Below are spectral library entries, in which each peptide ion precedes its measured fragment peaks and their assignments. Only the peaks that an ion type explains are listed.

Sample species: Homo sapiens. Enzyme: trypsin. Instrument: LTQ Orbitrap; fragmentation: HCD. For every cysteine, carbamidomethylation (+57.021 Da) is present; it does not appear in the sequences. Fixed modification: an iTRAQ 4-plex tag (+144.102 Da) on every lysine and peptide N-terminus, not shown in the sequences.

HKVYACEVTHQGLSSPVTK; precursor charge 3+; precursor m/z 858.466
* 110.071|45 <immonium H>
* 145.109|25 <tag ion>
* 221.103|10 <internal TH-H2O>
* 239.113|12 <internal TH>
* 291.215|54 <y(1)>
* 374.250|11 <y(2)-H2O>
* 392.262|100 <y(2)>
* 408.754|12 <b(4)^2>
* 554.364|19 <b(2)>
* 588.383|81 <y(4)>
* 588.807|14 <b(7)^2>
* 638.339|10 <b(8)^2>
* 641.350|12 <y(11)-NH3^2>
* 653.433|20 <b(3)>
* 675.413|22 <y(5)>
* 679.859|23 <b(9)-H2O^2>
* 680.361|25 <b(9)-H2O^2 isotope>
* 762.448|30 <y(6)>
* 821.424|10 <b(11)^2>
P(correct): 0.99

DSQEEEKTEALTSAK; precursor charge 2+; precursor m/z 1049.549
* 145.108|11 <tag ion>
* 260.137|10 <b(1)>
* 291.216|100 <y(1)>
* 362.253|57 <y(2)>
* 402.246|9 <internal EK>
* 447.233|11 <a(3)>
* 449.286|86 <y(3)>
* 475.228|25 <b(3)>
* 550.333|63 <y(4)>
* 604.271|23 <b(4)>
* 663.418|21 <y(5)>
* 674.393|7 <y(10)-H2O^2>
* 682.825|7 <b(9)^2>
* 718.343|9 <b(10)^2>
* 718.844|15 <b(10)^2 isotope>
* 733.312|20 <b(5)>
* 734.455|23 <y(6)>
* 862.359|7 <b(6)>
* 863.495|9 <y(7)>
P(correct): 0.99